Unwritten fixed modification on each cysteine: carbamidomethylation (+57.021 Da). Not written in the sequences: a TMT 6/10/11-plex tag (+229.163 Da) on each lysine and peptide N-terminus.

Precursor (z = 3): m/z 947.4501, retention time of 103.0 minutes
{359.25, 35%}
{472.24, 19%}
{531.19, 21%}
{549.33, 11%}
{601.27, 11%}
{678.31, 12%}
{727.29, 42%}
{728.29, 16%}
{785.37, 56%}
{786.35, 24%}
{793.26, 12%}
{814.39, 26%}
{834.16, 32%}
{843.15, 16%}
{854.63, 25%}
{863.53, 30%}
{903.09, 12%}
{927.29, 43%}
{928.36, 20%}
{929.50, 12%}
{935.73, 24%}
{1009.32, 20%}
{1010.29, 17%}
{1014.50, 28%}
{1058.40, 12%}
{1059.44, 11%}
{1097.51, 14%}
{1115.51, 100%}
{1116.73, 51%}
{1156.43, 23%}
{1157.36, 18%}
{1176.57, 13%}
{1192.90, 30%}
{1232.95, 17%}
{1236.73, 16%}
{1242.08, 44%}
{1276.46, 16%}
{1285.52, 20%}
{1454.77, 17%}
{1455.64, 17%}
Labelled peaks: y3 or b1 at 359.25 | y4 at 472.24 | b3 at 531.19 | y5 at 601.27 | b5 at 727.29 | b5 isotope at 728.29 | y7 at 785.37 | y7 isotope at 786.35 | b6 at 814.39 | b14-H2O 2+ at 834.16 | b14 2+ at 843.15 | y15 2+ at 863.53 | b7 at 927.29 | b7 isotope at 928.36 | y9 at 1009.32 | y9 isotope at 1010.29 | b8 at 1014.50 | b9-H2O at 1097.51 | b9 at 1115.51 | y10 at 1156.43 | y10 isotope at 1157.36 | b21-H3PO4 2+ or y23-H3PO4 2+ at 1192.90 | y11 at 1285.52 | b12 at 1454.77 | b12 isotope at 1455.64
Possible peptides:
1. EGDPVSLSTPLETEFGS[Phospho]PSELSPR, high
Modified residues: phosphorylation on S17 | Elemental formula: C117[13C]4H192N28[15N]O47P | Precursor mass error: -2.9 ppm | Intensity explained: 71% | Backbone bonds with an ion: 13 of 23 | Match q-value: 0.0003 | Organism: Homo sapiens | Stretches of unproven order: E1-D3, P4-V5, P10-E12, G16-S17, P18-S19, L21-R24

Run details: The sample originates from Homo sapiens. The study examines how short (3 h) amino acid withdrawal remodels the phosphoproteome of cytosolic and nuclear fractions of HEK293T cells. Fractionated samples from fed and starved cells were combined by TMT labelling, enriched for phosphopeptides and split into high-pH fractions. Proteins were proteolysed with trypsin. Measured on Orbitrap Fusion Lumos (CID). Fragment m/z values are accurate only to about 0.5.